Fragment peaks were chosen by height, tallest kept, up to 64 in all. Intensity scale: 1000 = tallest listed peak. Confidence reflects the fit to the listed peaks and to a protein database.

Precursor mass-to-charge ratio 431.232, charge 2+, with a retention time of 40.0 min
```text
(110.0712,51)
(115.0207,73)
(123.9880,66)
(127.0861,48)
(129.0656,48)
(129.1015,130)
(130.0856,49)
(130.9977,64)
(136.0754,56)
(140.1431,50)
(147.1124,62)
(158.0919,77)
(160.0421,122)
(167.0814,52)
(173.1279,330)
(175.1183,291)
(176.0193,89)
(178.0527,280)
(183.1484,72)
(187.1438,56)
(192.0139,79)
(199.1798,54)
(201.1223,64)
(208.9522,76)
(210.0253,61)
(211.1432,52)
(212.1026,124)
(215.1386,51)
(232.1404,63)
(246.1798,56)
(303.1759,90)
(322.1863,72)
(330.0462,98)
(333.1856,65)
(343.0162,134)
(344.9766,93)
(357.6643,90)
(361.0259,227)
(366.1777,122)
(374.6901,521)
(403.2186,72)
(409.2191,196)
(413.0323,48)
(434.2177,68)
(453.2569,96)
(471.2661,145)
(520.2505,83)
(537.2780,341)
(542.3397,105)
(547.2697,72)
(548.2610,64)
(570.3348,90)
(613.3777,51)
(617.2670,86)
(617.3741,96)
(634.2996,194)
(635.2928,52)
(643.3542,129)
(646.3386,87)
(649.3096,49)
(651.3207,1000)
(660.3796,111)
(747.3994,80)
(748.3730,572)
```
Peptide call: LPNQSFR 0.99
Formula: C38H60N12O11 | Calculated mass: 860.4505 Da | Matched intensity: 46% | Backbone bonds with an ion: 6 of 6 | From protein: ESX-1 secretion system protein EccCa1 (eccCa1, P9WNB3) | Species: Mycobacterium tuberculosis
Matched peaks: 175.12 = y1 +R | 322.19 = y2 +F | 409.22 = y3 +S | 537.28 = y4 +Q | 651.32 = y5 +N | 748.37 = y6 +P | 374.69 = y6^2 | 211.14 = b2 +LP | 158.09 = y1-17 | 520.25 = y4-17 | 634.30 = y5-17 | 366.18 = y6-17^2 | 183.15 = a2 | 212.10 = internal PN
Likely also present: RGGVTVATNMAGR, 3+, precursor 430.56. Ions: 232.14 = y2 | 303.18 = y3 | 434.22 = y4 | 471.27 = b5 | 548.26 = y5 | 570.33 = b6 | 649.31 = y6

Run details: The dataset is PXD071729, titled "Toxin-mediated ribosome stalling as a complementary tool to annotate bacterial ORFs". The sample comes from Mycobacterium tuberculosis H37Rv. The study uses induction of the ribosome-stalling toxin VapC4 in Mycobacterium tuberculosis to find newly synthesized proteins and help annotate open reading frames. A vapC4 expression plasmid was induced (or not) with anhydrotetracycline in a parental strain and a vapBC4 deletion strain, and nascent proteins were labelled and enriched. Proteins were cut into peptides with trypsin. Instrument = Orbitrap Eclipse.